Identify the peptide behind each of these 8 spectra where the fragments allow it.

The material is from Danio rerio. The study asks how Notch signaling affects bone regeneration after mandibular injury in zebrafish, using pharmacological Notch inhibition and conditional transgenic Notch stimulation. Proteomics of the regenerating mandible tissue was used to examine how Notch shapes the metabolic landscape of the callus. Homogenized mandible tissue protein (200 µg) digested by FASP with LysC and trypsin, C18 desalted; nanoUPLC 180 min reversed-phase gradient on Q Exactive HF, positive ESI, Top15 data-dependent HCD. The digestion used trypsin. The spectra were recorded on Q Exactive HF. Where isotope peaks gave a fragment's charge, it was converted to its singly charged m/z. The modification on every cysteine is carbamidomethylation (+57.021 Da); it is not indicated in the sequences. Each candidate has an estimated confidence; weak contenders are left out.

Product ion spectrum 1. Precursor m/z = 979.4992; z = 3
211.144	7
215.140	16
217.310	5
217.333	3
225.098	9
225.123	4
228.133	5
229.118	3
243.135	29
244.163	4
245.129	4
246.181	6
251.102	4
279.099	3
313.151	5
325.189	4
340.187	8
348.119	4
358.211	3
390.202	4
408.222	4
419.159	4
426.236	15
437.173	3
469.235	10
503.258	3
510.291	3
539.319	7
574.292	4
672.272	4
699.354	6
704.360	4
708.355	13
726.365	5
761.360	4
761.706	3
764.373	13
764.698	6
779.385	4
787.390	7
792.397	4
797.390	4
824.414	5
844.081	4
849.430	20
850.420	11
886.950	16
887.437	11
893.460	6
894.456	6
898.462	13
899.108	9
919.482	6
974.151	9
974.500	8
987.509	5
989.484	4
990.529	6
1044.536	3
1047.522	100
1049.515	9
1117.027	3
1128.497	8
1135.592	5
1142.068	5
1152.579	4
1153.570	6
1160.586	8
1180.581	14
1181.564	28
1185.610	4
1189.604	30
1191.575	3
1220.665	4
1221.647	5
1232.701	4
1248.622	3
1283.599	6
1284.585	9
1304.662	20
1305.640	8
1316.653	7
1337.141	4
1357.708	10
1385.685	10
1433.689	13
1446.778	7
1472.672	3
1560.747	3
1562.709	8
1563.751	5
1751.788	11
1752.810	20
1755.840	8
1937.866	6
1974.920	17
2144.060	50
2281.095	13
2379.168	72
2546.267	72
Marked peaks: a(2) (215.140); b(2)-H2O (225.123); b(2) (243.135); y(2) (246.181); int LFP (358.211); b(3) (390.202); y(4) (510.291); y(7)-H2O (779.385); b(7) (792.397); y(7) (797.390); b(8) (849.430); y(8) (894.456); y(22)-H2O++ (1180.581); y(22)++ (1189.604); y(11) (1220.665); b(25)-NH3++ (1337.141); y(12) (1357.708); b(15)-H2O (1560.747); y(20) (2144.060); y(21) (2281.095); y(24) (2546.267)
First choice: ELFPAPHGDDESAVLHGLRPGTEYTVK at M+1
P(correct): 90%
Cleavages seen: 12 of 26

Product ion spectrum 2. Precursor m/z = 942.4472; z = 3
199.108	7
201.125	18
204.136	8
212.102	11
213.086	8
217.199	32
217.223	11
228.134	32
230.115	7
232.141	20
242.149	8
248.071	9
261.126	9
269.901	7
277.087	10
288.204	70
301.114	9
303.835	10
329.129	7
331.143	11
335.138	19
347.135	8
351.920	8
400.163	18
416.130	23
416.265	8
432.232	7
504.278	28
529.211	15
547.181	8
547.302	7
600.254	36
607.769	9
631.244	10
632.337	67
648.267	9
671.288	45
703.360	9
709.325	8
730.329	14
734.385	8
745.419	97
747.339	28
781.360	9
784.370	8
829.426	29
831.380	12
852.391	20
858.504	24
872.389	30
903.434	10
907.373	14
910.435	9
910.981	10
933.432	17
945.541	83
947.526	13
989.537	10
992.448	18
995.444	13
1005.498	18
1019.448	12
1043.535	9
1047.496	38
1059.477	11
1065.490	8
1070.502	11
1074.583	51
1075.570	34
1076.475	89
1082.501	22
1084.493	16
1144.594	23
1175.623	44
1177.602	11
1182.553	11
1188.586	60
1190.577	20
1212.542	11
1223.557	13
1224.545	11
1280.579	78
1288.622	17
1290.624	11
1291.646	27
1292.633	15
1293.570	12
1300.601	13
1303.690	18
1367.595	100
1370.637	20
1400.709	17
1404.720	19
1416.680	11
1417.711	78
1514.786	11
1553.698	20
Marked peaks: b(2) (228.134); y(2) (288.204); y(4) (504.278); int CEEQ (547.181); b(6)-NH3 (631.244); y(5) (632.337); b(6) (648.267); y(6) (745.419); b(7) (747.339); y(7) (858.504); b(8) (907.373); y(8) (945.541); y(9) (1074.583); y(10) (1175.623); y(11) (1303.690); y(12)-NH3 (1400.709); y(12) (1417.711)
First choice: VQM(ox)ESGVCEEQLNQTESLLQTDIR at M+2
P(correct): 99%
Cleavages seen: 14 of 23

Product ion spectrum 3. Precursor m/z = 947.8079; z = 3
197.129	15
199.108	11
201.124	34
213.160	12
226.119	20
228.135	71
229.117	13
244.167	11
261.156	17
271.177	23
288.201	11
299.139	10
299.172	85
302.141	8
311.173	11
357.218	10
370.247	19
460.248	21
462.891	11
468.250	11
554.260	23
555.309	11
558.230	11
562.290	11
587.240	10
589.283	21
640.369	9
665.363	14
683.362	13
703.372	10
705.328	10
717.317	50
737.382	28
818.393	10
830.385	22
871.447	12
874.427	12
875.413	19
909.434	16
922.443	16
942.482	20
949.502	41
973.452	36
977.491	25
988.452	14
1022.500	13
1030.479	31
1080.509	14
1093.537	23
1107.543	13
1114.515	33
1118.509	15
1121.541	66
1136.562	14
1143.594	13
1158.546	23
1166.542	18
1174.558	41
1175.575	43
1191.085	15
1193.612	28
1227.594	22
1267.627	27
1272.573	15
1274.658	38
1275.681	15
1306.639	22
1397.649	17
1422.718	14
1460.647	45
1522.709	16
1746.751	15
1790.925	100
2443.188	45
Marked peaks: b(3) (228.135); y(2) (261.156); a(4) (271.177); b(4) (299.172); y(4) (460.248); b(8)-H2O (665.363); y(18)++ (973.452); y(10)-CH4SO (1093.537); b(24)++ (1191.085); y(11) (1272.573); y(13) (1460.647); y(23) (2443.188)
First choice: AGVAVGDLVLSIDGISTDGM(ox)NHLEAQNK at M+1
P(correct): 90%
Cleavages seen: 8 of 27

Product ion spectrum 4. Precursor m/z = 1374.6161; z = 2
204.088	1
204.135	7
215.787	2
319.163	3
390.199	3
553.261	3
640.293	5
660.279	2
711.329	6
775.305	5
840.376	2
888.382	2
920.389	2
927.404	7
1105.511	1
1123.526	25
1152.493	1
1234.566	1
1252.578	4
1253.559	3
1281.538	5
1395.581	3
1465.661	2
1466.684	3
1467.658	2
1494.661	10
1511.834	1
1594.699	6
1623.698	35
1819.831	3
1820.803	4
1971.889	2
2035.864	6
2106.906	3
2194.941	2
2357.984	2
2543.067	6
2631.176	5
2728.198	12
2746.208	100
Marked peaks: y(2) (204.135); y(3) (319.163); y(4) (390.199); y(5) (553.261); y(6) (640.293); b(5) (660.279); y(7) (711.329); b(6) (775.305); y(8) (840.376); b(7) (888.382); y(9) (927.404); y(11)-H2O (1105.511); y(11) (1123.526); b(9) (1152.493); y(12)-H2O (1234.566); y(12) (1252.578); b(10) (1281.538); b(11) (1395.581); y(14) (1465.661); b(12) (1494.661); y(15) (1594.699); b(13) (1623.698); b(15) (1819.831); y(18) (1971.889); b(17) (2035.864); b(18) (2106.906); b(22) (2543.067); y(23) (2631.176); parent (2746.208)
First choice: DCLRDDITYENVEPVSEASYADGK at M+2
P(correct): 99%
Cleavages seen: 17 of 23

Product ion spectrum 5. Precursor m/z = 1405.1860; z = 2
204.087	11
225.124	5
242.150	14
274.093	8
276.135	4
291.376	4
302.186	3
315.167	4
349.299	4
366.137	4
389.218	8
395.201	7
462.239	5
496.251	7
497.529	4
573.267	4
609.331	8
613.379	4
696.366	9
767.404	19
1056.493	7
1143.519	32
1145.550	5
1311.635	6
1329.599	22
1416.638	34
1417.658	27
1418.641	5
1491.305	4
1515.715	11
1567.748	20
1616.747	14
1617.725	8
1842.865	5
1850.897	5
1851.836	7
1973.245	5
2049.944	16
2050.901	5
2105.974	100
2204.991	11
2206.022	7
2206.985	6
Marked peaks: b(2)-NH3 (225.124); b(2) (242.150); int QF (276.135); int SQV (315.167); b(3) (389.218); y(3) (395.201); y(4) (496.251); y(5) (609.331); y(6) (696.366); y(7) (767.404); y(10) (1056.493); y(11) (1143.519); y(12) (1329.599); y(13) (1416.638); y(14) (1515.715); y(15) (1616.747); y(20) (2105.974)
First choice: LQFSQVGPTSFTVSWSSSDASLTGYR at M+1
P(correct): 98%
Cleavages seen: 14 of 25

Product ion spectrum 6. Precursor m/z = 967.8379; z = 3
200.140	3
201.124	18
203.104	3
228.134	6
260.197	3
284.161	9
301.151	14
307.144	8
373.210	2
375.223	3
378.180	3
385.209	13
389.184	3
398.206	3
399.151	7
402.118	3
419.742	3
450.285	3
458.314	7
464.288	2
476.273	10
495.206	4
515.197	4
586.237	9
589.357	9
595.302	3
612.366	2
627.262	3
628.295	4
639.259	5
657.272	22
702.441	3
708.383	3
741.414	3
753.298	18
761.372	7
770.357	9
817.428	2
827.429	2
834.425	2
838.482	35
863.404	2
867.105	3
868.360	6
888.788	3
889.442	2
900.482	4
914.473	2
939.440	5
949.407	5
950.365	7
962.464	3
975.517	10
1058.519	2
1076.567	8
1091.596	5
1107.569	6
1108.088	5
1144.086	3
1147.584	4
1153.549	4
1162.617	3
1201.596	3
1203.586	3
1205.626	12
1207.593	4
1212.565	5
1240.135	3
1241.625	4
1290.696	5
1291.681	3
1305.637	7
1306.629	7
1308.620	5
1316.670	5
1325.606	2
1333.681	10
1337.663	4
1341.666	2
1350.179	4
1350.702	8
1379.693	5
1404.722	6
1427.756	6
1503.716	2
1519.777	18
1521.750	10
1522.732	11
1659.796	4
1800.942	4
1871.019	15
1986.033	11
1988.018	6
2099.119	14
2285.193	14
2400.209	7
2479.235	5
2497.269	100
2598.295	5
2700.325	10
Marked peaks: b(2) (201.124); b(3)-H2O (284.161); int ASTL (373.210); b(4)-H2O (385.209); int PDAD (399.151); y(8)++ (419.742); y(4) (458.314); int PDADLD (627.262); y(7) (741.414); y(8) (838.482); y(17)++ (900.482); y(10) (1076.567); y(21)++ (1107.569); b(24)-H2O++ (1212.565); y(24)-H2O++ (1240.135); y(12) (1290.696); b(26)++ (1306.629); y(26)-NH3++ (1341.666); y(26)++ (1350.179); y(13) (1427.756); y(18) (1871.019); y(19) (1986.033); y(20) (2099.119); y(22) (2285.193); y(23) (2400.209); y(24)-H2O (2479.235); y(24) (2497.269); y(25) (2598.295)
First choice: TVTTPDADLDASTLAHTLTHPPADAVLR at M+2
P(correct): 99%
Cleavages seen: 17 of 27

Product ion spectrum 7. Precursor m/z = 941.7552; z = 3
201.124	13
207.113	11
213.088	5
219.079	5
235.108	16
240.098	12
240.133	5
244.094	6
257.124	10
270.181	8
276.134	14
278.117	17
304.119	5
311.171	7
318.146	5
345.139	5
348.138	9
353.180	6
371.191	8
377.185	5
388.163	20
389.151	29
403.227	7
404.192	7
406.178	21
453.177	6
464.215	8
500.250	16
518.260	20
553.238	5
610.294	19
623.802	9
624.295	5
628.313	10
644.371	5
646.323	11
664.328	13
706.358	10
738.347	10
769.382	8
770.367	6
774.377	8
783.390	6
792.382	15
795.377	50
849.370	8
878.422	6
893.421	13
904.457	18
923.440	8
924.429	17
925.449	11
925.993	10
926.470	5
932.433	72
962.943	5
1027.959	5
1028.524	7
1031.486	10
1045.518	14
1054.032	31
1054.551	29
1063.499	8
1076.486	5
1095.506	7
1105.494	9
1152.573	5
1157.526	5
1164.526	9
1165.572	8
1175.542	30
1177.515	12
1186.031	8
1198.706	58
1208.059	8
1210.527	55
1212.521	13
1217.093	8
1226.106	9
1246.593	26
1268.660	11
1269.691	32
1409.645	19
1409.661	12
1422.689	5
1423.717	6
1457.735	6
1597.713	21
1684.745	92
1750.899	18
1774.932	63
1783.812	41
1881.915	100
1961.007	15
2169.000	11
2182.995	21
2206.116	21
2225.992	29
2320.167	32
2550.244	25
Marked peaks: a(2) (207.113); b(2) (235.108); b(3)-H2O (348.138); b(4) (453.177); y(6) (610.294); y(14)++ (623.802); y(8) (738.347); y(9) (795.377); y(10) (932.433); y(11) (1031.486); y(13)-H2O (1157.526); y(13) (1175.542); y(14) (1246.593); y(15) (1409.661); y(17) (1597.713); y(18) (1684.745); y(19) (1783.812)
First choice: FSMSGSGGGGGRVSGMYAGSVHGGAGGYGTR at M+2
P(correct): 90%
Cleavages seen: 13 of 30

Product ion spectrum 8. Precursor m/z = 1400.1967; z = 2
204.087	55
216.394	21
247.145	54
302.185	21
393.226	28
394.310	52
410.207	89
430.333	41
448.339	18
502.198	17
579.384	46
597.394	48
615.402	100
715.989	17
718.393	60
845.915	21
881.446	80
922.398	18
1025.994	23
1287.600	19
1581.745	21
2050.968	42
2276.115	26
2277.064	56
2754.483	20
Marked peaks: b(2) (247.145); b(3) (410.207); y(20)++ (1025.994); y(20) (2050.968); y(22) (2276.115)
First choice: VFYIPQPGDAEMMELVSGGTTSTVLR at M+1
P(correct): 60%
Other possibilities: something else [40%]